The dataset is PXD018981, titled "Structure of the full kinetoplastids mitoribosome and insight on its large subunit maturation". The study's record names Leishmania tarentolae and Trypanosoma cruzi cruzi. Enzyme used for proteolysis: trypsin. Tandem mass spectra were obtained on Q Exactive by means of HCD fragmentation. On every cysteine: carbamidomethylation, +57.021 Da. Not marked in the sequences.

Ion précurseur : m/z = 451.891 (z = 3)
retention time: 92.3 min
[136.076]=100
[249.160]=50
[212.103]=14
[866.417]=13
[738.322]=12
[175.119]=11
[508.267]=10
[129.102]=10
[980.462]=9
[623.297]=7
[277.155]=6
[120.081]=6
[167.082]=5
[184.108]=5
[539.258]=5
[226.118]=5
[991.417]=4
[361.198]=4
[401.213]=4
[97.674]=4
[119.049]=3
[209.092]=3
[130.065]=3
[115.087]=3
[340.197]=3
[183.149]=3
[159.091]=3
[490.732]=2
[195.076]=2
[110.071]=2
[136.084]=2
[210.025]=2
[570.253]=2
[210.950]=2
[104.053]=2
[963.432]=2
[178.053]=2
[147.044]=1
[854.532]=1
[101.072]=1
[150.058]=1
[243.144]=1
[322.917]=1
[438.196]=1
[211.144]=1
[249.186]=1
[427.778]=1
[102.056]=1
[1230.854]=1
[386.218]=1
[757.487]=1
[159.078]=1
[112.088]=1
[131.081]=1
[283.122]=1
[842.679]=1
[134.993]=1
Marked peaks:
112.088,immonium R-NH3
120.081,immonium F
136.076,immonium Y
159.091,immonium W
175.119,y(1)
183.149,internal-LP-CO
184.108,internal-PN-CO
211.144,internal-LP
212.103,internal-PN
243.144,internal-NK
249.160,a(2)
277.155,b(2)
340.197,internal-PNK
361.198,y(2)
490.732,y(7)++
508.267,y(3)
539.258,y(8)++
570.253,internal-PNKDD
623.297,y(4)
738.322,y(5)
866.417,y(6)
963.432,y(7)-NH3
980.462,y(7)
Peptide call: YLPNKDDFWR [0.99]
Molecular formula: C64H88N16O17; Theoretical neutral mass: 1352.6513 Da; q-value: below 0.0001; Source protein: Uncharacterized protein (LtaPh_2009600, A0A640KKF8); Protein's organism: Leishmania tarentolae; Measured neutral mass: 1352.651 Da